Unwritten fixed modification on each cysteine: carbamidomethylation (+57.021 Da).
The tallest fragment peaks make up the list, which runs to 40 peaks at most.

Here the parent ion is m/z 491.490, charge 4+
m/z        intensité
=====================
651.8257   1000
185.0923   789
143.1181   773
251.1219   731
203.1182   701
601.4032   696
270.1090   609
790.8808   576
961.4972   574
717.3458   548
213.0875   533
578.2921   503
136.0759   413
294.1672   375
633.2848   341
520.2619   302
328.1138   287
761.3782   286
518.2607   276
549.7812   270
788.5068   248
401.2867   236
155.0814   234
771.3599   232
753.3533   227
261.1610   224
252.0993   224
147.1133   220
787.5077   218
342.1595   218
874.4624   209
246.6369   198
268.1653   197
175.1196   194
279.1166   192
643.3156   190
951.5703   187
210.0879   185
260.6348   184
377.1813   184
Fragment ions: 147.1133: y1 +K | 518.2607: y4 +EQN | 633.2848: y5 +D | 761.3782: y6 +K | 874.4624: y7 +L | 961.4972: y8 +S | 549.7812: y9(2+) +H | 578.2921: y10(2+) +G | 651.8257: y11(2+) +F | 717.3458: y12(2+) +M | 790.8808: y13(2+) +F | 213.0875: b2 +DP | 270.1090: b3 +G | 251.1219: y4-17(2+) | 643.3156: y11-17(2+) | 252.0993: b3-18 | 185.0923: a2 | 155.0814: internal PG | 261.1610: internal IF | 268.1653: internal PGI | 279.1166: internal FM | 342.1595: internal FGH
Ranked matches:
1. DPGIFMFGHSLKDEQNK: 99%
Monoisotopic mass: 1961.9305 Da
Share of listed intensity explained: 60%
Bond coverage: 13 of 16
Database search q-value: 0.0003
Neutral mass: 1961.931 Da
Order taken from the database: D1-P2, E14-N16
Apparently also in the isolation window: RHPEYSVSLLLR, 3+, precursor 490.61. Ions: 175.1196: y1 | 294.1672: b2 | 401.2867: y3 | 520.2619: b4 | 601.4032: y5 | 787.5077: y7

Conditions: Taxonomy: Ursus arctos arctos. Sample conditions: material: blood plasma (EDTA); extract: 50K MWCO filter permeate. Proteins were proteolysed with trypsin. The instrument was Q Exactive HF, and the fragmentation method was HCD.